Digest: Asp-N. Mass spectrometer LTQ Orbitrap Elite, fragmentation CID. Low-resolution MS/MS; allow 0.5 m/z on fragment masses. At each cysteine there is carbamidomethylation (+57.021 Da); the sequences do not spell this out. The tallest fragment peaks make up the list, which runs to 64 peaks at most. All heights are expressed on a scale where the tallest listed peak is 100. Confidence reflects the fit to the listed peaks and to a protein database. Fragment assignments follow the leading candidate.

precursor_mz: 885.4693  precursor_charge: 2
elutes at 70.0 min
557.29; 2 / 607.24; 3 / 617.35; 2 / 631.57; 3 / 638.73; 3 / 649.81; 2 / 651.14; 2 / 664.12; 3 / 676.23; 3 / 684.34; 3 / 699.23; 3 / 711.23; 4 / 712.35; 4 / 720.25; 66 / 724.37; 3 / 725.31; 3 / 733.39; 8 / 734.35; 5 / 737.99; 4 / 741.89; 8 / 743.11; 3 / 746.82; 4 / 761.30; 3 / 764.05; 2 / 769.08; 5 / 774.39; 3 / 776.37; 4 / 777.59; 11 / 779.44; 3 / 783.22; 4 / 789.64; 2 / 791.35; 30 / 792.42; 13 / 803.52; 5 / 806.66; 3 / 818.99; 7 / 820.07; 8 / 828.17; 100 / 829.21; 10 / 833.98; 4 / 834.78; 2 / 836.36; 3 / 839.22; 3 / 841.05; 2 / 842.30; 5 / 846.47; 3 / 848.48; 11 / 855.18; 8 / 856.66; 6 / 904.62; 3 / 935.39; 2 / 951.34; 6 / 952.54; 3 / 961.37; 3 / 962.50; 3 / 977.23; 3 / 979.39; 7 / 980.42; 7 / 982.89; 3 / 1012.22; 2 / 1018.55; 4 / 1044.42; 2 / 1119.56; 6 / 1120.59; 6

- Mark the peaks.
  - 557.29: y5
- 791.35: y7
- 1018.55: y9
- 1119.56: y10
- 720.25: y12^2+
- 828.17: y14^2+
- 651.14: b5
- 979.39: b8
- 961.37: b8-H2O
- 792.42: y7 iso1

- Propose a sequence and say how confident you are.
  DSEYRTNIPHIRVIG (confident, 99%)

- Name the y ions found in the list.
  y5, y7, y9, y10, y12 and y14.

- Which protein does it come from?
  Dihydrolipoyl dehydrogenase, mitochondrial (dld1, O00087), residues 342 to 356.

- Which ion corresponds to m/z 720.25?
  m/z: 720.25 | Ion: y12^2+ | Description: the last 12 residues (YRTNIPHIRVIG), charge 2+